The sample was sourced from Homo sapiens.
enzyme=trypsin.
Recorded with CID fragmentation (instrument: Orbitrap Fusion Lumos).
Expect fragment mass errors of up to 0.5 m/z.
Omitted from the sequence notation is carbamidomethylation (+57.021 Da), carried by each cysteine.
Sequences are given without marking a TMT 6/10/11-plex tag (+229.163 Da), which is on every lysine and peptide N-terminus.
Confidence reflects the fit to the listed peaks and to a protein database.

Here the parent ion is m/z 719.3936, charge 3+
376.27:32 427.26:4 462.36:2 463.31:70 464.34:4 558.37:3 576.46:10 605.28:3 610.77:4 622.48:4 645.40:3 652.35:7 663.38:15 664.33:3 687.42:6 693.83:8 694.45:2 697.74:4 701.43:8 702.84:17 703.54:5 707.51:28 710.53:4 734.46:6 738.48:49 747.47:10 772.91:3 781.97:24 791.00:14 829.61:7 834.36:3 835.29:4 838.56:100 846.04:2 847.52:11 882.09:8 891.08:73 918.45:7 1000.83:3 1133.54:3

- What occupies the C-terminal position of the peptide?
  Lysine (K).

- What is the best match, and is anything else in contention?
  CSQISLSQSTTASLSK
Assignment confidence: 99%
Lower-ranked matches: n/a

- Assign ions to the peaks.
  376.27 [y1], 463.31 [y2], 464.34 [y2 isotope], 576.46 [y3 or y9 2+], 605.28 [b3], 645.40 [y4-H2O], 652.35 [b10-H2O 2+], 663.38 [y4], 664.33 [y4 isotope], 701.43 [b4-NH3], 702.84 [b11-H2O 2+], 734.46 [y5], 738.48 [b12-H2O 2+], 747.47 [b12 2+], 781.97 [b13-H2O 2+], 791.00 [b13 2+], 838.56 [b14-H2O 2+], 847.52 [b14 2+], 882.09 [b15-H2O 2+], 891.08 [b15 2+], 918.45 [b6], 1133.54 [b8]

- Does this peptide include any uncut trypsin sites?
  Missed cleavages: none.

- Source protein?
  Exopolyphosphatase PRUNE1 (PRUNE1, Q86TP1), residues 437 to 452.